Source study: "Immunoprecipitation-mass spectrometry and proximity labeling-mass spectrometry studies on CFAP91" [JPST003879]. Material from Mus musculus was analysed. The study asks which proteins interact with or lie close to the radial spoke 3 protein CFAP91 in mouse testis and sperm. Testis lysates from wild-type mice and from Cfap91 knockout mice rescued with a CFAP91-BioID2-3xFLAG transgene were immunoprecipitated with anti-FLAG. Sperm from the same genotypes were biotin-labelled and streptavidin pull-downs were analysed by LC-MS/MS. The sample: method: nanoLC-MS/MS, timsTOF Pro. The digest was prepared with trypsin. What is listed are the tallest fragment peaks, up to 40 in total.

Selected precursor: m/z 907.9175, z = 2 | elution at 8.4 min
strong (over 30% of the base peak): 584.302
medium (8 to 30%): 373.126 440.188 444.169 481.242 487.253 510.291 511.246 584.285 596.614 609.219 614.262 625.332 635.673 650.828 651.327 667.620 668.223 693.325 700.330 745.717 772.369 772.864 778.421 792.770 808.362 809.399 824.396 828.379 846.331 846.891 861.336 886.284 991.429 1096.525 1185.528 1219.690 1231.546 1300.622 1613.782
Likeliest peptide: EAAGEGPVLYEDPPDQK
Estimated probability: 0.90
Mods: none; Elemental formula: C79H119N19O30; Theoretical neutral mass: 1813.8370 Da; Bonds covered: 6 of 16; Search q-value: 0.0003; From protein: DNA repair nuclease/redox regulator APEX1 (Apex1, P28352); Residues: 35-51; Species: Mus musculus; Observed mass: 1813.820 Da; Order not shown by the fragments: E1-A3, G4-G6, P7-L9, E11-D12, P14-K17
Assigned peaks:
| m/z | ion |
|---|---|
| 584.302 | y5+ |
| 1231.546 | b12+ |
| 991.429 | y8+ |
| 828.379 | y7+ |
| 487.253 | y4+ |
| 772.864 | y14++ isotope |
| 651.327 | y11++ isotope |
| 772.369 | y14++ |
| 650.828 | y11++ |
| 693.325 | b8-H2O+ |
| 1300.622 | y11+ |